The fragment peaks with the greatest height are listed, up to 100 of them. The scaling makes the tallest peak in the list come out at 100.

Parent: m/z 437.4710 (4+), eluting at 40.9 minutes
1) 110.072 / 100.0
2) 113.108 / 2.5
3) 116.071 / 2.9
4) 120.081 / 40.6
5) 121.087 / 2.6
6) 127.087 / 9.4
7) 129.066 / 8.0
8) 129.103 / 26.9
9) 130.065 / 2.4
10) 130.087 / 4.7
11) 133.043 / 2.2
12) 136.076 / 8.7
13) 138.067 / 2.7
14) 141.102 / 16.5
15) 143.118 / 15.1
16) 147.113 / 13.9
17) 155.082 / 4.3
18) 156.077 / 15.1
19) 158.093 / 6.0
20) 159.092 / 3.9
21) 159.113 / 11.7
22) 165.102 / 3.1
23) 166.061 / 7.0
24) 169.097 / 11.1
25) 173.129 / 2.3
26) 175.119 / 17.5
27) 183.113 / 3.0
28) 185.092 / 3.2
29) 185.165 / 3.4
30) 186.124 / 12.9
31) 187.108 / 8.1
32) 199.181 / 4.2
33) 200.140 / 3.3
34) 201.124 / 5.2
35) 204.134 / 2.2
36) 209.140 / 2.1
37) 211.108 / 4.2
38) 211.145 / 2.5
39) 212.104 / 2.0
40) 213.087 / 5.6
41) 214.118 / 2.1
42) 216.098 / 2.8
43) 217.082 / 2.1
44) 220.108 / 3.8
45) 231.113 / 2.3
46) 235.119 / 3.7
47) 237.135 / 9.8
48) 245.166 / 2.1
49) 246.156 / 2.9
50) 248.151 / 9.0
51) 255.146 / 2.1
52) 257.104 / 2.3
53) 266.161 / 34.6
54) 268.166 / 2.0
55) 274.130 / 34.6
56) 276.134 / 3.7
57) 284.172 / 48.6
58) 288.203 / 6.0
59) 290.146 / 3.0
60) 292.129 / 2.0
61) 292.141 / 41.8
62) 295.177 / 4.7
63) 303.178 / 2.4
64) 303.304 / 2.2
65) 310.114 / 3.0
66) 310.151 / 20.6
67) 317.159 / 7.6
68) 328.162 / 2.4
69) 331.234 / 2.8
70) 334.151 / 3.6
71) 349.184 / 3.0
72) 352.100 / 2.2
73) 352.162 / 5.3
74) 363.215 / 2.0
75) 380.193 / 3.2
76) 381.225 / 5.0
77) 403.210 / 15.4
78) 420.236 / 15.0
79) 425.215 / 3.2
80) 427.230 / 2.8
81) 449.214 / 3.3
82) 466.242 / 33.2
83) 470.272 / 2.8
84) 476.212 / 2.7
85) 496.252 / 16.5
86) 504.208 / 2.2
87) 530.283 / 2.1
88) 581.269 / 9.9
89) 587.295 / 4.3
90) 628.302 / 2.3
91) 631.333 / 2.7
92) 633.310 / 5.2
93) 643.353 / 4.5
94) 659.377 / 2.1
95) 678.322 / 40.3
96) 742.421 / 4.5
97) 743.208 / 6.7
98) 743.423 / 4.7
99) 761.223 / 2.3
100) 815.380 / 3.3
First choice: [+57.0215]-AVKNFTDVHPDYGAR 0.75; alternatively AVK[+57.0215]NFTDVHPDYGAR 0.10; alternatively other 0.15
The fragments leave the site open.
Protein: Catalase (Cat, P24270)
Location: 478-492
Annotated peaks, taking the likeliest candidate: [(110.072, "immonium H"), (120.081, "immonium F"), (129.066, "b1"), (136.076, "immonium Y"), (158.093, "y1-NH3"), (175.119, "y1"), (200.140, "a2"), (246.156, "y2"), (292.129, "YGA internal"), (303.178, "y3"), (352.162, "DVH internal"), (449.214, "y4-NH3"), (466.242, "y4"), (470.272, "b4"), (504.208, "PDYGA internal"), (581.269, "y5"), (678.322, "y6"), (815.380, "y7")]

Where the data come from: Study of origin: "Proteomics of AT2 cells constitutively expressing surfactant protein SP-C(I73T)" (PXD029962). Source species: Mus musculus. Conditions of this sample: strain: C57BL/6J; material: isolated lung alveolar type 2 cells; genotype: wild type (WT/CreERT). The proteins had been digested by trypsin. MS instrument: Q Exactive HF | fragmentation: HCD.